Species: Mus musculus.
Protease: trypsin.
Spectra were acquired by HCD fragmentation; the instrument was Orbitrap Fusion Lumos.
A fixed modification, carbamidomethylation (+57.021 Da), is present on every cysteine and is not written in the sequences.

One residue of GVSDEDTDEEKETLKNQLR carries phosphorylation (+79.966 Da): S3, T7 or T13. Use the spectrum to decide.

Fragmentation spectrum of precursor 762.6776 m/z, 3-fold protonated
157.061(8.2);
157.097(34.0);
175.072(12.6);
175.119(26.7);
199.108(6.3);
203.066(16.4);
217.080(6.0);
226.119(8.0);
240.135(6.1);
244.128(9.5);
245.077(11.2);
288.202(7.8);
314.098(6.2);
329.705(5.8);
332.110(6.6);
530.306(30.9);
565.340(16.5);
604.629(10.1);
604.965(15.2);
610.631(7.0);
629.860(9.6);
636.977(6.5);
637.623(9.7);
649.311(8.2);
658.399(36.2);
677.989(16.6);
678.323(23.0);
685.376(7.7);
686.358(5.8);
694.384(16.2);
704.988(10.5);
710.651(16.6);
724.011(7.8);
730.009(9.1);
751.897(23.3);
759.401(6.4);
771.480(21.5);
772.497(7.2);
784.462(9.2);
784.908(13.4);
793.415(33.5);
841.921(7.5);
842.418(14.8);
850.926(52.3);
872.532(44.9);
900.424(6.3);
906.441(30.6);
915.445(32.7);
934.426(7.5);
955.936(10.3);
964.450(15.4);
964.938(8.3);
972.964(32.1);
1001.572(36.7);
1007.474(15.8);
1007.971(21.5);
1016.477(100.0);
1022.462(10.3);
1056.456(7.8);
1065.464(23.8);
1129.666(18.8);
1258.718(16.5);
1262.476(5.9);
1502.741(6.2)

b(3) at 244.128 and y(15)++ at 964.450 will fit T7 but will not fit S3. The fragment evidence, y(12)++ at 751.897, y(7) at 872.532 and y(8) at 1001.572, agrees with T7 but not with T13. The modification resides on T7; written in full, GVSDEDT[Phospho]DEEKETLKNQLR.

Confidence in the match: 99%
Peak identities: 1016.477 y(17)-H3PO4++; 850.926 y(14)-H3PO4++; 872.532 y(7); 1001.572 y(8); 658.399 y(5); 157.097 b(2); 793.415 y(13)-H3PO4++; 915.445 y(15)-H3PO4++; 972.964 y(16)-H3PO4++; 530.306 y(4); 175.119 y(1); 1065.464 y(17)++; 751.897 y(12)++; 771.480 y(6); 1007.971 b(18)-H3PO4++ M+1; 1129.666 y(9); 710.651 y(17)+++; 1258.718 y(10); 565.340 y(9)++; 203.066 internal SD; 694.384 y(11)++; 1007.474 b(18)-H3PO4++; 964.450 y(15)++; 175.072 internal SD-CO; 245.077 internal DE; 955.936 y(15)-NH3++; 629.860 y(10)++; 244.128 b(3); 730.009 p-H3PO4+++; 226.119 b(3)-H2O; 1056.456 b(18)++; 288.202 y(2); 685.376 y(11)-H2O++; 332.110 internal SDE; 314.098 internal SDE-H2O; 217.080 internal DE-CO; 329.705 y(5)++